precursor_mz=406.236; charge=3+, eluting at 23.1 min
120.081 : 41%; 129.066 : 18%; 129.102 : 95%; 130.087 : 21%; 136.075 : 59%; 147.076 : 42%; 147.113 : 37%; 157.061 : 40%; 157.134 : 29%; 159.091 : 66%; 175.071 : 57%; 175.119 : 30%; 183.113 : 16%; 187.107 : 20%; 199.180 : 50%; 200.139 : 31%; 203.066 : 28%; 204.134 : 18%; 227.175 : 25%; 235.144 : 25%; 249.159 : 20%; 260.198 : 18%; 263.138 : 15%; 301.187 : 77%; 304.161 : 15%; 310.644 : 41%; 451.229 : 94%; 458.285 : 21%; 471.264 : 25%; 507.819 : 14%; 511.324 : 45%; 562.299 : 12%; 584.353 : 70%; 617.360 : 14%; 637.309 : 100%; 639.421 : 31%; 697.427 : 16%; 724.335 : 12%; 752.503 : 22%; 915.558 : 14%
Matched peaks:
y1-H2O: 129.102
y1-NH3: 130.087
immonium Y: 136.075
y1: 147.113
a2: 175.071
y2-NH3: 187.107
b2: 203.066
y2: 204.134
y3: 301.187
y8++: 458.285
y9++: 507.819
y5: 511.324
y6: 639.421
y7: 752.503
y8: 915.558
Best candidate: SDVYLKPLPGK - 0.99
PTMs: none
Chemical formula: C57H93N13O16
Matched intensity: 39%
Bond coverage: 8 of 10
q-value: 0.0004
Measured neutral mass: 1215.686 Da
Peptide ends: one end was not made by the enzyme
Residues the ladder does not order: S1-D2, P7-L8

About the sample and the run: Digested with trypsin. Which fragmentation method? HCD.